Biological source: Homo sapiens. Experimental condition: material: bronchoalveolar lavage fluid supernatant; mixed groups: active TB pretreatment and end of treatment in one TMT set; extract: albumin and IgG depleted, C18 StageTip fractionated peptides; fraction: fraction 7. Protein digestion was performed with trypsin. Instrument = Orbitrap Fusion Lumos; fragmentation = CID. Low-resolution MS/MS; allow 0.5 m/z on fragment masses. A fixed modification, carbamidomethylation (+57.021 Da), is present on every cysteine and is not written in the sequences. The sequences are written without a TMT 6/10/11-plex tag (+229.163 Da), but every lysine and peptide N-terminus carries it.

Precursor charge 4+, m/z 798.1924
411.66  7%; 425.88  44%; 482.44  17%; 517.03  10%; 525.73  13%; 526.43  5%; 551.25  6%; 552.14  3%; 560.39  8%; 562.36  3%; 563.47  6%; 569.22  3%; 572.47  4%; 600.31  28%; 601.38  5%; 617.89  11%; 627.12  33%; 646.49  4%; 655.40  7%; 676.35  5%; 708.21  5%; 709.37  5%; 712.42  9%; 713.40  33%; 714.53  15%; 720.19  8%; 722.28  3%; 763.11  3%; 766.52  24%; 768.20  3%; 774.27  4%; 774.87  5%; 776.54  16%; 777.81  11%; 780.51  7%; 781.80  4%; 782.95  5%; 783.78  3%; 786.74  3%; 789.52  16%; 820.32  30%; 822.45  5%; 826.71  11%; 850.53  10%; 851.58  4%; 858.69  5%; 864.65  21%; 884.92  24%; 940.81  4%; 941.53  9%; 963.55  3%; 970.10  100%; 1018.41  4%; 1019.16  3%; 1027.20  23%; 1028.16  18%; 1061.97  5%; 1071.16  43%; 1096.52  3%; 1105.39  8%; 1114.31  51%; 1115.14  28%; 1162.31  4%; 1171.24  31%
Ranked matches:
1) LQELHLSSN[+0.9840]GLESLSPEFLRPVPQLR [medium, 70%]
Neutral mass: 3188.740 Da
Matched peaks: y(6) at 709.37, y(12)++ at 720.19, y(15)++ at 884.92, y(18)++ at 1027.20, y(20)++ at 1114.31, y(22)+++ at 826.71, b(3) at 600.31, b(4) at 713.40, b(5) at 850.53, b(5)++ at 425.88, b(6) at 963.55, b(6)++ at 482.44, b(7)++ at 525.73, b(9)++ at 627.12, y(13)++ or b(12)++ at 776.54, y(14)++ or b(13)++ at 820.32, b(3) iso1 at 601.38, b(4) iso1 at 714.53, b(5) iso1 at 851.58